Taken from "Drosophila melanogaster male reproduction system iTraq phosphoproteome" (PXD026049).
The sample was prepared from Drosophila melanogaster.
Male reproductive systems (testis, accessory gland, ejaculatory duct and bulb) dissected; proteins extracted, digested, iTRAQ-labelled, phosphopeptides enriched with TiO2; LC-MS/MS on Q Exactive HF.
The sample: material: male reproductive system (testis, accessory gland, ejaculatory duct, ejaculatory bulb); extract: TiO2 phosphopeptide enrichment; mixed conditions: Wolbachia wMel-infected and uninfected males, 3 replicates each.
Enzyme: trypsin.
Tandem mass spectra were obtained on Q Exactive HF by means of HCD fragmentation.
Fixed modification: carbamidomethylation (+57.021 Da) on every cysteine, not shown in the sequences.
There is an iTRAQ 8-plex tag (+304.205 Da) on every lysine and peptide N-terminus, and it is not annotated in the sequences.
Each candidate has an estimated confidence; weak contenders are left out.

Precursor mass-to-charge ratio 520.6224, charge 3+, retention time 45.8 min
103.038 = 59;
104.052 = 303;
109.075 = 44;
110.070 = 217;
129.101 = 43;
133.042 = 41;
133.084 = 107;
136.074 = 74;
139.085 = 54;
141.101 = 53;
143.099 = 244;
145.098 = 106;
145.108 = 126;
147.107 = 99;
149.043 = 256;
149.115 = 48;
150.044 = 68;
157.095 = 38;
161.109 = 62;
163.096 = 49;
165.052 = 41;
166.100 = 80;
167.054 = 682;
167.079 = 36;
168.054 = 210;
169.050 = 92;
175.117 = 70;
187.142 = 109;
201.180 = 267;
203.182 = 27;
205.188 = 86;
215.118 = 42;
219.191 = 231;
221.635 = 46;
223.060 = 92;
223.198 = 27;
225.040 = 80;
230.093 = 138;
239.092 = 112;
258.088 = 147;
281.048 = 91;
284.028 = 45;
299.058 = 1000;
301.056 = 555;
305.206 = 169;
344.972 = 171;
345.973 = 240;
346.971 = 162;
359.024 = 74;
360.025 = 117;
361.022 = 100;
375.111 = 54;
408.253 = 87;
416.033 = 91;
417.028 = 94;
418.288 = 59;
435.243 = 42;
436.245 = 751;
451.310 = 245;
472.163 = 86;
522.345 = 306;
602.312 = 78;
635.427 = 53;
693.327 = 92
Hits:
#1 MPCMTIAK - 98%
Elemental formula: C53[13C]14H118N16[15N]2O17S3; Intensity explained: 22%; Bonds covered: 5 of 7; Protein match: Heat shock protein 60A (Hsp60A, O02649); Protein's organism: Drosophila melanogaster
Marked peaks:
103.038 = 59 [unassigned];
104.052 = 303 [imm. M];
109.075 = 44 [unassigned];
110.070 = 217 [unassigned];
129.101 = 43 [unassigned];
133.042 = 41 [imm. C(cam)];
133.084 = 107 [unassigned];
136.074 = 74 [unassigned];
139.085 = 54 [unassigned];
141.101 = 53 [unassigned];
143.099 = 244 [unassigned];
145.098 = 106 [unassigned];
145.108 = 126 [unassigned];
147.107 = 99 [unassigned];
149.043 = 256 [unassigned];
149.115 = 48 [unassigned];
150.044 = 68 [unassigned];
157.095 = 38 [unassigned];
161.109 = 62 [unassigned];
163.096 = 49 [unassigned];
165.052 = 41 [unassigned];
166.100 = 80 [unassigned];
167.054 = 682 [unassigned];
167.079 = 36 [unassigned];
168.054 = 210 [unassigned];
169.050 = 92 [unassigned];
175.117 = 70 [unassigned];
187.142 = 109 [unassigned];
201.180 = 267 [unassigned];
203.182 = 27 [unassigned];
205.188 = 86 [unassigned];
215.118 = 42 [unassigned];
219.191 = 231 [unassigned];
221.635 = 46 [unassigned];
223.060 = 92 [unassigned];
223.198 = 27 [unassigned];
225.040 = 80 [unassigned];
230.093 = 138 [unassigned];
239.092 = 112 [unassigned];
258.088 = 147 [unassigned];
281.048 = 91 [unassigned];
284.028 = 45 [unassigned];
299.058 = 1000 [unassigned];
301.056 = 555 [unassigned];
305.206 = 169 [cleaved tag];
344.972 = 171 [unassigned];
345.973 = 240 [unassigned];
346.971 = 162 [unassigned];
359.024 = 74 [unassigned];
360.025 = 117 [unassigned];
361.022 = 100 [unassigned];
375.111 = 54 [unassigned];
408.253 = 87 [a1];
416.033 = 91 [unassigned];
417.028 = 94 [unassigned];
418.288 = 59 [unassigned];
435.243 = 42 [unassigned];
436.245 = 751 [b1];
451.310 = 245 [y1];
472.163 = 86 [unassigned];
522.345 = 306 [y2];
602.312 = 78 [unassigned];
635.427 = 53 [y3];
693.327 = 92 [b3]